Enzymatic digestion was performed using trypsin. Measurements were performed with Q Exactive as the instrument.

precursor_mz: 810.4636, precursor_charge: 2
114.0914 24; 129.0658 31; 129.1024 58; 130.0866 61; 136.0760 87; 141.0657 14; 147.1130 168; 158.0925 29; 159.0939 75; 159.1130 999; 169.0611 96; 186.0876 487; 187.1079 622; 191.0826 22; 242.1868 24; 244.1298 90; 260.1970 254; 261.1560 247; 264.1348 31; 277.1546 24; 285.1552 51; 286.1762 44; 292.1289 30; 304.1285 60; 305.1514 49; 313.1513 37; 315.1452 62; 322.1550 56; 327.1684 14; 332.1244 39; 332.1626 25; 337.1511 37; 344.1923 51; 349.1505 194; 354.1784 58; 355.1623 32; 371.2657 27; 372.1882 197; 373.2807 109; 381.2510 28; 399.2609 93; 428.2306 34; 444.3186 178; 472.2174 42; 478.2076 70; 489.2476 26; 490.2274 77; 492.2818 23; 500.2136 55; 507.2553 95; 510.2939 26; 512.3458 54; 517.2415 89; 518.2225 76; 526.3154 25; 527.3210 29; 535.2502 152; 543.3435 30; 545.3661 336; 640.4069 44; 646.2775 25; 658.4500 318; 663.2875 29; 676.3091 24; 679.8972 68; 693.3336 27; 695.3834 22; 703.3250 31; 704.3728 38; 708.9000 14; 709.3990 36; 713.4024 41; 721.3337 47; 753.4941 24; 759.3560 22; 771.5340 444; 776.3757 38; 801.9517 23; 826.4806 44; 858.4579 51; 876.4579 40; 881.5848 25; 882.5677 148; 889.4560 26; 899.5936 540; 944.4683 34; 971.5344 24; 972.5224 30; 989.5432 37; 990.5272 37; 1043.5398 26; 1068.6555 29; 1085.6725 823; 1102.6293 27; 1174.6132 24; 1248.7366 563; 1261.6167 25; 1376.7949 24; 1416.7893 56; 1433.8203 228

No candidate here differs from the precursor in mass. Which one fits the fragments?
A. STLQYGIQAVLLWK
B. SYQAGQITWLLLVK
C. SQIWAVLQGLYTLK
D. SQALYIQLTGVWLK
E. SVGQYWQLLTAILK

Option E, SVGQYWQLLTAILK.

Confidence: 99%
Peak labels: 129.10 = y1-H2O; 130.09 = y1-NH3; 136.08 = imm. Y; 147.11 = y1; 158.09 = internal-GQ-CO; 159.09 = imm. W; 159.11 = a2; 186.09 = internal-GQ; 187.11 = b2; 242.19 = y2-H2O; 244.13 = b3; 260.20 = y2; 264.13 = internal-QY-CO; 285.16 = internal-VGQ; 286.18 = internal-LTA; 292.13 = internal-QY; 315.15 = internal-WQ; 344.19 = a4; 349.15 = internal-GQY; 354.18 = b4-H2O; 355.16 = b4-NH3; 372.19 = b4; 373.28 = y3; 399.26 = internal-LLTA; 428.23 = internal-WQL; 444.32 = y4; 478.21 = internal-QYW; 507.26 = a5; 517.24 = b5-H2O; 518.22 = b5-NH3; 535.25 = b5; 543.34 = y9 2+; 545.37 = y5; 658.45 = y6; 679.90 = y11-H2O 2+; 693.33 = a6; 703.33 = b6-H2O; 708.90 = y12-NH3 2+; 721.33 = b6; 771.53 = y7; 801.95 = prec-NH3 2+; 881.58 = y8-H2O; 882.57 = y8-NH3; 899.59 = y8; 944.47 = b8-H2O; 1068.66 = y9-NH3; 1085.67 = y9; 1248.74 = y10; 1376.79 = y11; 1416.79 = y12-NH3; 1433.82 = y12